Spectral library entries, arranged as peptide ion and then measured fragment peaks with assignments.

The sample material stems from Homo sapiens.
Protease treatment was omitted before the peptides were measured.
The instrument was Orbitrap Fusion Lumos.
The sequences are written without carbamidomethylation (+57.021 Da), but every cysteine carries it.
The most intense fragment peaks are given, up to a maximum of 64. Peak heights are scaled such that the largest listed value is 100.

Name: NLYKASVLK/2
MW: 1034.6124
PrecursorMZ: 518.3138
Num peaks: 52
120.081 1
129.102 28 y1-H2O
130.086 3 y1-NH3
136.076 2 immonium Y
141.102 2
147.113 7 y1
169.097 1
173.128 3
183.113 2
199.107 1
200.139 17 a2
201.123 1
204.134 1
226.155 5
228.134 6 b2
257.197 1
260.196 3 y2
292.165 1
354.248 1
391.197 3 b3
434.735 3
446.296 1 y4
483.260 1
496.322 1
500.793 2
509.306 2 parent-H2O++
549.300 1
562.924 1
588.200 1
590.328 1 b5
645.430 10 y6
662.388 2
675.393 1
677.359 1 b6
731.419 2
758.417 2 b7-H2O
761.428 1
765.386 3
776.428 2 b7
803.497 2
804.490 1
808.491 39 y7
831.488 2
835.479 3
837.425 1
888.450 3
888.514 1
889.502 3
921.574 6 y8
931.556 10
1018.592 16
1035.615 100 parent
Probability: 99%

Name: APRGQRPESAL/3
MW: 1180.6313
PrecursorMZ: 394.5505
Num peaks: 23
132.102 9 y1
467.254 1
489.765 1
649.353 3 b6-NH3
666.378 4 b6
847.457 1
864.479 5 a8
875.446 3 b8-NH3
892.473 20 b8
908.468 1
934.486 4
944.469 2
949.495 2
951.510 33 a9
961.495 19 b9-H2O
979.505 39 b9
992.537 5
1004.537 7
1020.532 3
1022.547 100 a10
1032.531 3 b10-H2O
1050.542 27 b10
1110.599 2 y10
Probability: 99%

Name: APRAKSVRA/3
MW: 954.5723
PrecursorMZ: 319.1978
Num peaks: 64
110.071 2
110.563 1
111.764 1
112.086 2 immonium R-NH3
113.311 1
115.086 1
117.285 1
120.080 1
121.326 1
126.484 1
129.102 14
132.841 1
133.346 1
136.611 1
139.088 2
141.101 3 a2
144.075 1
153.570 2
159.112 2
170.442 2
175.119 3
178.465 2
185.102 2
190.793 2
194.501 2
197.625 2
200.139 3 int AK
212.139 2
224.996 4
227.149 6
229.129 2 y2-NH3
237.134 4
241.005 7
246.155 3 y2
254.161 4 int PR
259.015 3
279.156 2
295.518 9 y8+++
310.544 2
325.196 3 b3
345.222 7 y3
350.215 3
356.239 3 int RAK
361.218 4
368.726 2
386.235 4 int AKSV
394.246 5 y7++
398.249 3
398.742 7
432.256 15 y4
433.764 3 b8++
453.293 8 int PRAK
472.188 3
493.991 3
560.351 5 y5
631.385 7 y6
753.430 3
798.633 4
813.503 43
839.954 3
867.513 17 y8-NH3
884.539 100 y8
938.210 3
961.746 3
Probability: 99%

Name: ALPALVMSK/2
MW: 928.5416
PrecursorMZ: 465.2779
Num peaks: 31
129.102 3 y1-H2O
141.102 3 int PA-CO
147.113 1 y1
157.133 14 a2
169.097 5 int PA
170.154 2
185.128 4 b2
234.144 2 y2
282.181 4 b3
284.183 1
284.685 4
291.694 1
353.255 2
365.184 4 y3
369.117 1
381.249 4 int PALV
391.743 2
401.122 1
512.288 2 int PALVM
529.307 1
569.361 5
577.337 11 y5
599.317 1 int PALVMS
648.374 15 y6
700.409 1
727.417 2 y7-H2O
745.427 100 y7
783.481 18
809.494 2
865.556 1
867.537 7
Probability: 99%